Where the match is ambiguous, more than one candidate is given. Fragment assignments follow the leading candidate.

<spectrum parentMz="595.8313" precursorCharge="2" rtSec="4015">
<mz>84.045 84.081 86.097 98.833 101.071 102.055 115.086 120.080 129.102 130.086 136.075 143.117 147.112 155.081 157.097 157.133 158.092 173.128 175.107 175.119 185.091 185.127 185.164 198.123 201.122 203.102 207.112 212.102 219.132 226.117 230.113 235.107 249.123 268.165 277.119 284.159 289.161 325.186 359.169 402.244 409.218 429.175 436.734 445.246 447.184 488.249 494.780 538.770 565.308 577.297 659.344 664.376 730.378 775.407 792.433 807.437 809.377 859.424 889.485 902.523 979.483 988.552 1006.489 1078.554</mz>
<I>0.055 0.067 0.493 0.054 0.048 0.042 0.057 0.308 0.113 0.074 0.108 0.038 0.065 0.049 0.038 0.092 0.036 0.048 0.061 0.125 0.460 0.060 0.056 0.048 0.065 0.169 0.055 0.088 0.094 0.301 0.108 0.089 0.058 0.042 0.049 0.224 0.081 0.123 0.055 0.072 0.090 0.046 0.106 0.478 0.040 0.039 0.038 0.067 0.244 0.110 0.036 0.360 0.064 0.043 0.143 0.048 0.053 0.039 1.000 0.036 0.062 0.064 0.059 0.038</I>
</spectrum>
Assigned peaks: 889.485 = y8, 86.097 = imm(L/I), 445.246 = y8(2+), 185.091 = b2-18, 664.376 = y6, 226.117 = internal PQ, 565.308 = y5, 284.159 = b3-18, 203.102 = b2, 792.433 = y7, 175.119 = y1, 325.186 = internal VPQ, 136.075 = imm(Y), 436.734 = y8-17(2+), 289.161 = y3, 402.244 = y4, 201.122 = internal TV, 988.552 = y9, 175.107 = a2, 84.045 = imm(Q-17), 198.123 = internal PQ-28, 101.071 = imm(Q), 173.128 = internal TV-28, 775.407 = y7-17, 488.249 = internal PQVY, 494.780 = y9(2+), 158.092 = y1-17
Match: TTVPQVYIGGR 99%
PTMs: none; Mass error: +2.1 ppm; Share of listed intensity explained: 66%; Cleavages seen: 8 of 10; Residues whose order the peaks leave open: none

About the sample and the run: Digestion enzyme: trypsin. Recorded with HCD fragmentation (instrument: Q Exactive Plus).